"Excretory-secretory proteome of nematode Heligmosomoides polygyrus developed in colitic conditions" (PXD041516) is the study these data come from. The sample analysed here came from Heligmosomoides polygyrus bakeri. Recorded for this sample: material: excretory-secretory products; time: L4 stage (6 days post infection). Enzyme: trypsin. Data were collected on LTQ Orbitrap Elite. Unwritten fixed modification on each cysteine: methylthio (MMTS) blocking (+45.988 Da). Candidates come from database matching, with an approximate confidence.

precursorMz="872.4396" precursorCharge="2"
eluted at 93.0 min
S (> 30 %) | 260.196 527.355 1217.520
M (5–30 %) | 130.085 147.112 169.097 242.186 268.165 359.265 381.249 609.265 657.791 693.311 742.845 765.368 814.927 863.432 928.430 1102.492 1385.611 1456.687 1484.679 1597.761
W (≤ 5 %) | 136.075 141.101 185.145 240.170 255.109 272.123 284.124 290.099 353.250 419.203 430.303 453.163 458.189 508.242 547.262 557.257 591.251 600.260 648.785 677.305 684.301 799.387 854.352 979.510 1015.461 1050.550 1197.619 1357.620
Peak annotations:
147.112,y1 +K
260.196,y2 +L
359.265,y3 +V
430.303,y4 +A
527.355,y5 +P
979.510,y9
1050.550,y10 +A
1197.619,y11 +F
814.927,y14^2 +RFQ
419.203,b3 +DRF
547.262,b4 +Q
765.368,b6 +FA
928.430,b7 +Y
1015.461,b8 +S
1102.492,b9 +S
1217.520,b10 +D
609.265,b10^2
657.791,b11^2 +P
1385.611,b12 +A
693.311,b12^2
1484.679,b13 +V
742.845,b13^2
1597.761,b14 +L
799.387,b14^2
130.085,y1-17
242.186,y2-18
255.109,b2-17
677.305,b5-17
600.260,b10-18^2
648.785,b11-18^2
684.301,b12-18^2
1357.620,a12
1456.687,a13
863.432,parent-18^2
141.101,internal PA-28
169.097,internal PA
268.165,internal PAV
284.124,internal DPA
290.099,internal SSD
381.249,internal PAVL
453.163,internal YSSD
136.075,Y immonium
Call: DRFQFAYSSDPAVLK [0.99]
PTMs: none | Calculated mass: 1742.8628 Da | Precursor error: +1.1 ppm | Matched intensity: 96% | Backbone bonds with an ion: 13 of 14 | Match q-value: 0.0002 | From protein: protein disulfide-isomerase (HPBE_LOCUS18372, A0A183G8Y5) | Protein's organism: Heligmosomoides polygyrus | Measured neutral mass: 1742.865 Da | Residues whose order the peaks leave open: R2-F3